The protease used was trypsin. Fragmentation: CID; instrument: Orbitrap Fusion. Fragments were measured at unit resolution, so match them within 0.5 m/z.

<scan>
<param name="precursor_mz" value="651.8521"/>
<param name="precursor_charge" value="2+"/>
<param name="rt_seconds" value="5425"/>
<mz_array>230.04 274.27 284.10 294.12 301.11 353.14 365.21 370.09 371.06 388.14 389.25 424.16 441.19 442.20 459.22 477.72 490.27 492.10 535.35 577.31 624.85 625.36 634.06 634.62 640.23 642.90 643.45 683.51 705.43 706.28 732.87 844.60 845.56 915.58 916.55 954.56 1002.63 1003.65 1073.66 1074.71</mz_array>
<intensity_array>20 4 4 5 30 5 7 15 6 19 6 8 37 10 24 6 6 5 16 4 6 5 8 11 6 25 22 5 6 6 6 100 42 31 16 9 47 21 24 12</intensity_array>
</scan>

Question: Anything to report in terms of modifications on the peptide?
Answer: Modifications to report: none.

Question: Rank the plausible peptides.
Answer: NDASAPLVGLAFK (99%)

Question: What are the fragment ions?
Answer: 844.60: y8, 1002.63: y10, 845.56: y8 M+1, 441.19: b5-H2O, 915.58: y9, 301.11: b3, 642.90: precursor-H2O^2, 1073.66: y11, 459.22: b5, 1003.65: y10 M+1, 230.04: b2, 388.14: b4, 916.55: y9 M+1, 535.35: y5, 370.09: b4-H2O, 1074.71: y11 M+1, 365.21: y3, 389.25: b4 M+1, 294.12: y2, 284.10: b3-NH3

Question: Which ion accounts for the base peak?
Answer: The signal at m/z 844.60 corresponds to y8, namely the last 8 residues (PLVGLAFK), charge 1+.

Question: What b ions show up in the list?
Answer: b2, b3, b4 and b5.

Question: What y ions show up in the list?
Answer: y2, y3, y5, y8, y9, y10 and y11.